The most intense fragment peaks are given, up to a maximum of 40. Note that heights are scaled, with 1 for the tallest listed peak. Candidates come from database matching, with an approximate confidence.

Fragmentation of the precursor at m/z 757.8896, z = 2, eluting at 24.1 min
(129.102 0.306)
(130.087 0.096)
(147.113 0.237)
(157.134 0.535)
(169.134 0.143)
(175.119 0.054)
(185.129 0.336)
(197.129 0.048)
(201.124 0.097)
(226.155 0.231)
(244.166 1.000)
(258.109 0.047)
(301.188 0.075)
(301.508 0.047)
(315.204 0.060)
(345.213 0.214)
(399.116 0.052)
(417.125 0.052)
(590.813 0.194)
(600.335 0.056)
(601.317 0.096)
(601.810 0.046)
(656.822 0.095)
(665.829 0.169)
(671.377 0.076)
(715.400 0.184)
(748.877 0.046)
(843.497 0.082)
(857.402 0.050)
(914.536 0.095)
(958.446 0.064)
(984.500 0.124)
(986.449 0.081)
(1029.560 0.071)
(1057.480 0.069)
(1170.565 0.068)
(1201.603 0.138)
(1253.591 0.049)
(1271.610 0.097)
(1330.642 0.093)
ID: ALEGDDAKGEAITPK
Chance of being right: 99%
Not ruled out: none
Mods: none; Formula: C64H107N17O25; Matched intensity: 79%; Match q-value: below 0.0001
Annotated peaks: 129.102 (y1-H2O); 130.087 (y1-NH3); 147.113 (y1); 157.134 (a2); 185.129 (b2); 226.155 (y2-H2O); 244.166 (y2); 258.109 (int(GEA)); 345.213 (y3); 417.125 (int(EGDD)); 656.822 (y13-H2O++); 665.829 (y13++); 715.400 (y7); 748.877 (precursor-H2O++); 843.497 (y8); 857.402 (b9); 914.536 (y9); 958.446 (a10); 986.449 (b10); 1029.560 (y10); 1057.480 (b11); 1170.565 (b12); 1201.603 (y12); 1253.591 (b13-H2O); 1271.610 (b13); 1330.642 (y13)

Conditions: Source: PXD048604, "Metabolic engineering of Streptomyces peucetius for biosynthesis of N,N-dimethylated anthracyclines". Organism(s): Streptomyces peucetius subsp. caesius. The proteins underwent trypsin digestion. Spectra were recorded on Q Exactive HF using HCD fragmentation.